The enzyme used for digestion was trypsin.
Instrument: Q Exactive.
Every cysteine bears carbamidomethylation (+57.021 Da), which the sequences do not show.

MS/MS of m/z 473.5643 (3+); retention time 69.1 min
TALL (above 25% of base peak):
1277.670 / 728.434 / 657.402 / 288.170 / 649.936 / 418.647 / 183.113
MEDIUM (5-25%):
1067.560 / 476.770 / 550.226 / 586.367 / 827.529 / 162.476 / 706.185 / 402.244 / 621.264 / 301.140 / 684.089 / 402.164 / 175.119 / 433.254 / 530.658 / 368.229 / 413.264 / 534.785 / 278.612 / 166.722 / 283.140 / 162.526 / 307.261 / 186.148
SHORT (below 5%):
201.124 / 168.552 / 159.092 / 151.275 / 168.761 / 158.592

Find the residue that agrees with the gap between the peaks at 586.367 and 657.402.
Here the gap is 71.035, a match for alanine (A) with its residue mass of 71.037.

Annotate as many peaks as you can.
ion	m/z
y1	175.119
y3	402.244
y8^2	433.254
y9^2	476.770
y5	586.367
y6	657.402
y10	1067.560

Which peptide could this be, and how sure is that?
AS[Phospho]LDSHAAALLNR (0.99)

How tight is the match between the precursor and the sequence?
Against the calculated m/z of 473.5644, the error is -0.3 ppm.

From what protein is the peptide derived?
Phosphoinositide phospholipase C (LOC113097250, A0A6P6PBC4, Carassius auratus), residues 929 to 941.

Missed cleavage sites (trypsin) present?
Missed cleavages: none.